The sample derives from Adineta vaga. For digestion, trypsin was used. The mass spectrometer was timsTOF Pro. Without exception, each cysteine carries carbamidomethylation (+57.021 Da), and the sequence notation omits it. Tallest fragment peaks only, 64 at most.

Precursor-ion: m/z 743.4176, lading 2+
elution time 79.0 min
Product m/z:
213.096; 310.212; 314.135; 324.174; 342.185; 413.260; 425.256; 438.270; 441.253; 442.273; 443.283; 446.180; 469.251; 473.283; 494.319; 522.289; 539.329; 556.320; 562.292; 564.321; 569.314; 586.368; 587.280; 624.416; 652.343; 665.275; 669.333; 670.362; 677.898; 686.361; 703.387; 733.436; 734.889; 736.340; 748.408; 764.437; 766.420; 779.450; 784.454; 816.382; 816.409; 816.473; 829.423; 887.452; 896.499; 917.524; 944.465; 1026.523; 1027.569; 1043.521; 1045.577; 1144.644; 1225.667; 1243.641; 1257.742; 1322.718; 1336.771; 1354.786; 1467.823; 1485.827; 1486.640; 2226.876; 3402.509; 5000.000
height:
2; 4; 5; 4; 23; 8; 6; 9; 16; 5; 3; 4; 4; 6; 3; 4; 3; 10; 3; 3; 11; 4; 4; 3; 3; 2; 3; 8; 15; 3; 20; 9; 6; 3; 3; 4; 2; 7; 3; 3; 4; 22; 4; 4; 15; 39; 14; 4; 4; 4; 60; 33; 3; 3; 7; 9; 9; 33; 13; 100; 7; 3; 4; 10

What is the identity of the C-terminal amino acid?
Residue: arginine (R).

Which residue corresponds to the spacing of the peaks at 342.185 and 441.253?
That is a gap of 99.068, so it matches valine (V) (residue mass 99.068).

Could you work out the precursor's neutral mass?
The calculation (m/z − 1.00728) × 2 returns 1484.821 Da.

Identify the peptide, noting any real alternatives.
MPLVQTLFNPGLR - confident

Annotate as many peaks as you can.
442.273: y4
556.320: y5
703.387: y6
816.473: y7
917.524: y8
1045.577: y9
1144.644: y10
1257.742: y11
1354.786: y12
677.898: y12++
342.185: b3
441.253: b4
569.314: b5
670.362: b6
425.256: y4-NH3
686.361: y6-NH3
1027.569: y9-H2O
564.321: y10-NH3++
1336.771: y12-H2O
324.174: b3-H2O
652.343: b6-H2O
766.420: b7-NH3
413.260: a4
1485.827: precursor
310.212: PLV internal
438.270: PLVQ internal

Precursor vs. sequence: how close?
The mass error is +2.2 ppm, as the calculated m/z is 743.4160.

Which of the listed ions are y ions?
y4, y5, y6, y7, y8, y9, y10, y11 and y12.

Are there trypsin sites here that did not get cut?
Count: 0.